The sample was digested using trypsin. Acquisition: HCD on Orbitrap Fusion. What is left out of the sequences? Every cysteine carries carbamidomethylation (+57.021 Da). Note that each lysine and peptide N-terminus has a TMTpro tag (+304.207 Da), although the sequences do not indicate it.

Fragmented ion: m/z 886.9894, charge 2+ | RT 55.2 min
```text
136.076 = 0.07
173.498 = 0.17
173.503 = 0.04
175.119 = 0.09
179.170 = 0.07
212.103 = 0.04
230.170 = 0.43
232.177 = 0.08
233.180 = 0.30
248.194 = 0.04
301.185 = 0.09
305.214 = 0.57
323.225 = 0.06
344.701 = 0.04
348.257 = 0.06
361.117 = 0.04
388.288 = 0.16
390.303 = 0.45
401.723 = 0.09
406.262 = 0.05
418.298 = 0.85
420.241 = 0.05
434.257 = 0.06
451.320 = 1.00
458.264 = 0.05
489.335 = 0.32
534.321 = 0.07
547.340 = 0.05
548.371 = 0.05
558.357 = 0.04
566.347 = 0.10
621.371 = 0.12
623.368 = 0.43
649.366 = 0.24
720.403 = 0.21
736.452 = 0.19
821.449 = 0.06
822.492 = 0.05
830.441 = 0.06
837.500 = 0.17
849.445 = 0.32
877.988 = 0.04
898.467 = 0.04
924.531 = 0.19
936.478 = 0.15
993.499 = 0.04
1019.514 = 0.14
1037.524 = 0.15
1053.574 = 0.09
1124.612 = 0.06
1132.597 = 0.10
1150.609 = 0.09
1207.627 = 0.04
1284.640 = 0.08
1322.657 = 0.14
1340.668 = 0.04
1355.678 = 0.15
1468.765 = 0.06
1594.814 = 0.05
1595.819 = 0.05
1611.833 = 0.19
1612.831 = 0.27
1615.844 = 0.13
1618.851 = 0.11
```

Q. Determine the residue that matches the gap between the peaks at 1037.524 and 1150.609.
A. Gap: 113.085 | Match: leucine or isoleucine (L/I) | Residue mass: 113.084

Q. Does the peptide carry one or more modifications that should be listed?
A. No.

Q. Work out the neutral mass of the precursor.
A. Using (m/z − 1.00728) × 2, the mass is 1771.964 Da.

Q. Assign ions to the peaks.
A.
451.320: y1
566.347: y2
623.368: y3
736.452: y4
837.500: y5
924.531: y6
1053.574: y7
1124.612: y8
1284.640: y9
1355.678: y10
418.298: b1
489.335: b2
649.366: b3
720.403: b4
849.445: b5
936.478: b6
1037.524: b7
1150.609: b8
1207.627: b9
1322.657: b10
1019.514: b7-H2O
1132.597: b8-H2O
390.303: a1
621.371: a3
821.449: a5
877.988: precursor-H2O++
361.117: internal CAE
305.214: tag ion

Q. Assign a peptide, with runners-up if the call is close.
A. LACAESTLGDK
P(correct): 99%

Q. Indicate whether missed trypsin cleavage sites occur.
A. Zero.

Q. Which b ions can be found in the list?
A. b1, b2, b3, b4, b5, b6, b7, b8, b9 and b10.

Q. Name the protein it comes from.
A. Spectrin repeat containing nuclear envelope protein 1 (Syne1, A0ABK0LEP2), residues 2635 to 2645.

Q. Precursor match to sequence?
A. The expected m/z is 886.9890, making the error +0.4 ppm.